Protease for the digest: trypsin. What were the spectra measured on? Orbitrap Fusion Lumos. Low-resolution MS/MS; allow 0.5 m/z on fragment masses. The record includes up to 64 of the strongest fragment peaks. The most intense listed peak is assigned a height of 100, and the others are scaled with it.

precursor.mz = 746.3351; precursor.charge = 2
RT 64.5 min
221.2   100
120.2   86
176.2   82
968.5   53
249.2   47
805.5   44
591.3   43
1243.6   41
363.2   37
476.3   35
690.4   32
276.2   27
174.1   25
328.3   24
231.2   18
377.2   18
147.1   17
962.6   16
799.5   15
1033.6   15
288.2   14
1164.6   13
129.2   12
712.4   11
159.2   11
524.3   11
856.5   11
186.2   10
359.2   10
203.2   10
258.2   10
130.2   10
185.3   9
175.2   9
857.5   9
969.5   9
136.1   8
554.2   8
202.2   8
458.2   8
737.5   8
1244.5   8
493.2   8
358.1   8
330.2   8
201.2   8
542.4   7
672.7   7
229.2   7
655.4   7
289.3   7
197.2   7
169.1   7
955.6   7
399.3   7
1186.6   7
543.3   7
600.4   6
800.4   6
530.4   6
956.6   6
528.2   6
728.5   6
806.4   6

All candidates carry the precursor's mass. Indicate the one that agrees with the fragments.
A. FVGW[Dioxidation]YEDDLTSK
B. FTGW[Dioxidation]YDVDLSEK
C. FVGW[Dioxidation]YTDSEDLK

B, which is FTGW[Dioxidation]YDVDLSEK. Looking at matched b and y ions, we get 2 for A, 13 for B and 3 for C.

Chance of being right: 90%
Identified fragments: y1-H2O (129.2), imm. Y (136.1), y1 (147.1), a2 (221.2), b2-H2O (231.2), b2 (249.2), y2-H2O (258.2), y2 (276.2), b3-H2O (288.2), y3 (363.2), y4-H2O (458.2), y4 (476.3), b4 (524.3), y5 (591.3), y6 (690.4), prec-H2O²⁺ (737.5), y7 (805.5), y7 13C (806.4), y8 (968.5), y8 13C (969.5), y9 (1186.6), y10 (1243.6), y10 13C (1244.5)